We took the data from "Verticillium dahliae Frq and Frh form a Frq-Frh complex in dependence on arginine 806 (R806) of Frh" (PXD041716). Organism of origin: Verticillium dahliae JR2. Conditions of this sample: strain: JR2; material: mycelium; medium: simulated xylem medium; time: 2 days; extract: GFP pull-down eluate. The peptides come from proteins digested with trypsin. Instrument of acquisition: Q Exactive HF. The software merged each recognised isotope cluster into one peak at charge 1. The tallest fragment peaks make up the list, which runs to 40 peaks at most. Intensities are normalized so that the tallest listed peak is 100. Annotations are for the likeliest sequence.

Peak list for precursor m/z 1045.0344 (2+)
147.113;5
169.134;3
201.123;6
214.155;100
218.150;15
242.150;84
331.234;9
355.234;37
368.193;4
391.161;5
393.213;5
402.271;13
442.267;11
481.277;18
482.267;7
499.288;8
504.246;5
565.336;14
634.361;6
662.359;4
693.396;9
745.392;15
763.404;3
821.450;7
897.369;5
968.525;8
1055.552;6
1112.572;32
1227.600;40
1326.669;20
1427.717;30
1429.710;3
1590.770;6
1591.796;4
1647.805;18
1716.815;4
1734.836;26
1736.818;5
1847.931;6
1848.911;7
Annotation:
  147.113 y(1)
  201.123 y(2)-NH3
  214.155 a(2)
  218.150 y(2)
  242.150 b(2)
  331.234 y(3)
  355.234 b(3)
  402.271 y(4)
  442.267 b(4)
  481.277 b(5)-H2O
  499.288 b(5)
  565.336 y(5)
  693.396 y(6)
  745.392 b(7)-H2O
  763.404 b(7)
  821.450 y(7)
  968.525 y(8)
  1055.552 y(9)
  1112.572 y(10)
  1227.600 y(11)
  1326.669 y(12)
  1427.717 y(13)
  1590.770 y(14)
  1647.805 y(15)
  1716.815 y(16)-H2O
  1734.836 y(16)
  1847.931 y(17)
ID: (+57.02)-ALLSGYTVDGSFQQYAIAK
Est. probability: 0.70